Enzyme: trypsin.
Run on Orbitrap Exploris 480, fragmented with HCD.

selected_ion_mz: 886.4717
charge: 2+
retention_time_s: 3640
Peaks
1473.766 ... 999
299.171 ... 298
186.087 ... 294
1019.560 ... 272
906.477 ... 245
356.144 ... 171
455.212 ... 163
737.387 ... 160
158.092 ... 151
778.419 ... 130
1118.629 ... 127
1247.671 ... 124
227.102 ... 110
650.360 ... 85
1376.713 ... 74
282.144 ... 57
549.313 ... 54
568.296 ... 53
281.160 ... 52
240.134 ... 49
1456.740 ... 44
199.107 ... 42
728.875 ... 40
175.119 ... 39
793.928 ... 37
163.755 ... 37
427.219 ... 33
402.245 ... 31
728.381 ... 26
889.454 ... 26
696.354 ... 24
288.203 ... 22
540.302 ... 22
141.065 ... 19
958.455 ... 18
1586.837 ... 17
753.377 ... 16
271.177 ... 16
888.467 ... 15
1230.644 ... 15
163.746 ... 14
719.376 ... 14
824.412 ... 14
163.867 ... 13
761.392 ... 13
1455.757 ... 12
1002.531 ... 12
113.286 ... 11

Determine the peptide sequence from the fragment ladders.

The precursor is at m/z 886.4717, its charge is 2+, and its neutral mass is 1770.929 Da.

Starting from water plus a proton (19.018), the y series reads from the C-terminus:
y1 175.119: +156.101 = R
y2 288.203: +113.084 = L/I
y3 402.245: +114.042 = N
y4 549.313: +147.068 = F
y5 650.360: +101.047 = T
y6 778.419: +128.059 = Q
y7 906.477: +128.058 = Q
y8 1019.560: +113.083 = L/I
y9 1118.629: +99.069 = V
y10 1247.671: +129.042 = E
y11 1376.713: +129.042 = E
y12 1473.766: +97.053 = P
y13 1586.837: +113.071 = L/I
MH+ minus the last y ion: 185.10 = tentatively A + N, or G + K, or G + Q, order unknown

Reading the b ions from the N-terminus, with a proton (1.007) as the start:
b2 186.087: +185.080 = tentatively A + N, or G + Q, order unknown
b3 299.171: +113.084 = L/I
b? 753.377: +454.206 = an unread stretch

Sequence with mass gaps: [gap 185.080]LPEEVLQQTFNLR. Each L may be isoleucine.

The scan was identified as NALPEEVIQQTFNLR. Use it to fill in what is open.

185.080: NA, 185.080 by calculation
Calculated mass 1770.926 Da; observed 1770.929 Da.

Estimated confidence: 99%
Assigned peaks: 175.119 is y1; 288.203 is y2; 402.245 is y3; 549.313 is y4; 650.360 is y5; 778.419 is y6; 906.477 is y7; 1019.560 is y8; 1118.629 is y9; 1247.671 is y10; 1376.713 is y11; 1473.766 is y12; 737.387 is y12++; 1586.837 is y13; 793.928 is y13++; 186.087 is b2; 299.171 is b3; 753.377 is b7; 761.392 is y6-NH3; 888.467 is y7-H2O; 889.454 is y7-NH3; 1002.531 is y8-NH3; 1230.644 is y10-NH3; 1455.757 is y12-H2O; 1456.740 is y12-NH3; 728.381 is y12-H2O++; 728.875 is y12-NH3++; 281.160 is b3-H2O; 282.144 is b3-NH3; 158.092 is a2; 271.177 is a3; 199.107 is internal PE-CO; 227.102 is internal PE; 356.144 is internal PEE; 455.212 is internal PEEV; 568.296 is internal PEEVI; 696.354 is internal PEEVIQ